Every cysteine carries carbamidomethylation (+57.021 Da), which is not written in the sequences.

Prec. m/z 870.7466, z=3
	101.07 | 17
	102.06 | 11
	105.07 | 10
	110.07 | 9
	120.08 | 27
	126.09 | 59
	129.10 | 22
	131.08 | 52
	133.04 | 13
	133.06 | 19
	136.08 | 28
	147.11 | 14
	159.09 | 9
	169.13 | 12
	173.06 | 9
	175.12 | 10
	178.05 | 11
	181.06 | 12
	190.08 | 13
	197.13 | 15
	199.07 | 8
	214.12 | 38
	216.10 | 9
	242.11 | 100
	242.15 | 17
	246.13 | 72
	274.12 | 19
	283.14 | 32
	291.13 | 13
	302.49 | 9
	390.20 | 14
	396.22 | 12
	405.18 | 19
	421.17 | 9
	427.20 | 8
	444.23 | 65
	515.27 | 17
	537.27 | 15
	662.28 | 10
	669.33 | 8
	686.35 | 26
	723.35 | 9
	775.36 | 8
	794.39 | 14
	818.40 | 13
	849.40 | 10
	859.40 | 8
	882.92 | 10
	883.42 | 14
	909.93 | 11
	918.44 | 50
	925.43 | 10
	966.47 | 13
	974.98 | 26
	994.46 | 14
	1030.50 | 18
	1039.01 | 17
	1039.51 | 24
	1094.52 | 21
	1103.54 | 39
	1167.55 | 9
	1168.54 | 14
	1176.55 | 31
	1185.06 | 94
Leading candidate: [+26.0157]-SQYEQLAEQNRKDAEAWFNEK (0.50)
Precursor neutral mass: 2609.218 Da
Fragment annotation:
* 101.07 = imm Q
* 102.06 = imm E
* 120.08 = imm F
* 129.10 = y1-H2O
* 136.08 = imm Y
* 147.11 = y1
* 159.09 = imm W
* 214.12 = a2
* 242.11 = b2
* 242.15 = internal QL
* 390.20 = y3
* 405.18 = b3
* 421.17 = internal QYE
* 537.27 = y4
* 662.28 = b5
* 723.35 = y5
* 775.36 = b6
* 794.39 = y6
* 818.40 = y13 2+
* 882.92 = y14 2+
* 883.42 = y14 2+ M+1
* 909.93 = y15-NH3 2+
* 918.44 = y15 2+
* 966.47 = y16-NH3 2+
* 974.98 = y16 2+
* 994.46 = y8
* 1030.50 = y17-NH3 2+
* 1039.01 = y17 2+
* 1039.51 = y17 2+ M+1
* 1094.52 = y18-H2O 2+
* 1103.54 = y18 2+
* 1176.55 = y19-NH3 2+
* 1185.06 = y19 2+

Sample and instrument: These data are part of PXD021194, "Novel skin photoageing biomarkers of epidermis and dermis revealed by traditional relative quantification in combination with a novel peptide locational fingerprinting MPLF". organism=Homo sapiens. Sample details: material: skin epidermis. The proteins were cleaved with trypsin. Fragmentation by HCD; spectra measured on Q Exactive.